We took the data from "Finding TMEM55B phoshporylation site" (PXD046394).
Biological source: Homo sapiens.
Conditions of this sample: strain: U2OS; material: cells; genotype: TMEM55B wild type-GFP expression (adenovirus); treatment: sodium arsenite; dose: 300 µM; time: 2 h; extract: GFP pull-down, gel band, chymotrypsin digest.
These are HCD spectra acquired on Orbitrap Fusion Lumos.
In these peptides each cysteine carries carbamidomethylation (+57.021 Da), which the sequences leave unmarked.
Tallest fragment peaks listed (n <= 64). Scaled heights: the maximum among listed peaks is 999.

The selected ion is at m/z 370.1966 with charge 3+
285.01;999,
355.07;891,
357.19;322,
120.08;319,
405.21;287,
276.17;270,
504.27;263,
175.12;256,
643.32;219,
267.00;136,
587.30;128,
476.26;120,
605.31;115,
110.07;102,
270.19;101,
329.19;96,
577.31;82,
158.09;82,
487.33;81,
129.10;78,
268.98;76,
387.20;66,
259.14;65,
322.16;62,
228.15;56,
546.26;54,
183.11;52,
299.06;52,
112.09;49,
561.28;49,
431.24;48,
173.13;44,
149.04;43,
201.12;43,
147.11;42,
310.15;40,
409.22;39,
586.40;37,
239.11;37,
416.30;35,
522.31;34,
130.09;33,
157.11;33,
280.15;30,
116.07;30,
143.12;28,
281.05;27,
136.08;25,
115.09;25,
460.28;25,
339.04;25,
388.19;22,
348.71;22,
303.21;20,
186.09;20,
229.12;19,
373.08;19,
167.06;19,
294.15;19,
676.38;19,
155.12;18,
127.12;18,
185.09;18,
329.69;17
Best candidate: RAEFTVETR - secure
Elemental formula: C47H77N15O16
Theoretical neutral mass: 1107.5673 Da
Error: +0.6 ppm
Backbone bonds with an ion: 6 of 8
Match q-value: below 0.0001
Source protein: Filamin-A (FLNA, P21333)
Taxon: Homo sapiens
Residues the ladder does not order: R1-A2, F4-T5
Annotation:
  112.09 R-NH3 immonium
  120.08 F immonium
  157.11 y1-H2O
  158.09 y1-NH3
  175.12 y1
  228.15 b2
  259.14 y2-NH3
  276.17 y2
  294.15 b5-H2O++
  329.19 a3
  357.19 b3
  387.20 y3-H2O
  405.21 y3
  577.31 a5
  587.30 b5-H2O
  605.31 b5
Another precursor seems to contribute: THAVLVALKR, 3+, precursor 369.90. Ions: b2 239.11, y2 303.21, b3 310.15, b4 409.22, y3 416.30, y4 487.33, b5 522.31, y5 586.40